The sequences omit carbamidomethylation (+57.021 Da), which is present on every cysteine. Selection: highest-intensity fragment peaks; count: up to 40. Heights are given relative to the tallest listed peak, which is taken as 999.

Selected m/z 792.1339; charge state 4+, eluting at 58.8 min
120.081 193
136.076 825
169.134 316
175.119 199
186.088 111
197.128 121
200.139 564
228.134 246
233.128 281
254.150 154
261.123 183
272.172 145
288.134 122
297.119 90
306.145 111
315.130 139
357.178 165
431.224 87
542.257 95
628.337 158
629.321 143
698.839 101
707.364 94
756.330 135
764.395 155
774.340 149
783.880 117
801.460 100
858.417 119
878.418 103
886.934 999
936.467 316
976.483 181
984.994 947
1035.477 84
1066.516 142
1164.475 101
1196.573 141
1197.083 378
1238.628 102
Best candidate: NIEGQMTPYYPVGMGNGTPCSLKQNRPR (0.99)
Molecular formula: C134H213N41O42S3; Calculated monoisotopic mass: 3164.4954 Da; Error: +3.5 ppm; Backbone bonds with an ion: 14 of 27; Observed mass: 3164.506 Da; Stretches of unproven order: N1-I2, G4-Q5, M6-T7, P8-Y9, M14-G15, G17-T18, P19-R26
Annotated peaks:
* 136.076 = imm Y
* 169.134 = internal-PV-CO
* 175.119 = y1
* 186.088 = internal-GQ
* 197.128 = internal-PV
* 200.139 = a2
* 228.134 = b2
* 233.128 = internal-PY-CO
* 254.150 = internal-PVG
* 261.123 = internal-PY
* 272.172 = y2
* 297.119 = internal-EGQ-H2O
* 315.130 = internal-EGQ
* 357.178 = b3
* 542.257 = b5
* 628.337 = y10++
* 707.364 = y12++
* 756.330 = b7-H2O
* 764.395 = y13++
* 774.340 = b7
* 858.417 = y15++
* 878.418 = y16-NH3++
* 886.934 = y16++
* 936.467 = y17++
* 976.483 = y18-NH3++
* 984.994 = y18++
* 1066.516 = y19++
* 1196.573 = y21++
* 1197.083 = y21++ M+1
* 1238.628 = y10-NH3

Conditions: Species: Homo sapiens. Experimental condition: clinical group: histologically normal; time: adult; material: gallbladder; extract: basic reversed-phase peptide fractionation; method: basic reversed-phase fractionation, LTQ Orbitrap Elite; fraction: 15. Protein cleavage by trypsin. Fragmentation was done with HCD.